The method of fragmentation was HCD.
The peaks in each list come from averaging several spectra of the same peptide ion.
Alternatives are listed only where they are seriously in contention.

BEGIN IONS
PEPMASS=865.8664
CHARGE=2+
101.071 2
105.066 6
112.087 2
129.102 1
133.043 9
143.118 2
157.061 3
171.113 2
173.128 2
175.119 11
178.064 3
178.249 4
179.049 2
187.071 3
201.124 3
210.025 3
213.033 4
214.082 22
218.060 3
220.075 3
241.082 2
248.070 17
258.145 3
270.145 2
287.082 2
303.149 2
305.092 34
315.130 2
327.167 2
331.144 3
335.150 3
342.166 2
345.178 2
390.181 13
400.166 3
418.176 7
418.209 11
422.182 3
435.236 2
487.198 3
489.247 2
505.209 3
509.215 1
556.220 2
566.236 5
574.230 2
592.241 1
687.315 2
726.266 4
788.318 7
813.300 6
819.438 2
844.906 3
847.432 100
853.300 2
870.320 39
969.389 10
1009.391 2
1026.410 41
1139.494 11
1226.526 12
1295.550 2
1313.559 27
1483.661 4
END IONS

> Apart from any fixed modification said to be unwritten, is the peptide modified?
Yes, carbamidomethylation on C2, carbamidomethylation on C12 and carbamidomethylation on C16.

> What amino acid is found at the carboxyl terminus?
R, arginine.

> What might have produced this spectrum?
SC[+57.0215]GISSLGVGSC[+57.0215]GSSC[+57.0215]R, very strong

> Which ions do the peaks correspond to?
112.087 (immonium R-NH3), 133.043 (immonium C(cam)), 143.118 (int GI-CO), 171.113 (int GI), 173.128 (int IS-CO), 175.119 (y1), 201.124 (int IS), 218.060 (int C[+57.0215]G), 220.075 (a2), 248.070 (b2), 258.145 (int GIS), 287.082 (b3-H2O), 305.092 (b3), 331.144 (int C[+57.0215]GI), 335.150 (y2), 345.178 (int GISS), 390.181 (a4), 400.166 (b4-H2O), 418.176 (b4), 422.182 (y3), 487.198 (b5-H2O), 505.209 (b5), 509.215 (y4), 566.236 (y5), 574.230 (b6-H2O), 592.241 (b6), 687.315 (b7-H2O), 726.266 (y6), 813.300 (y7), 853.300 (y8-NH3), 870.320 (y8), 969.389 (y9), 1009.391 (y10-NH3), 1026.410 (y10), 1139.494 (y11), 1226.526 (y12), 1295.550 (y13-H2O), 1313.559 (y13), 1483.661 (y15)

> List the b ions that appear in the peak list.
b2, b3, b4, b5 and b6.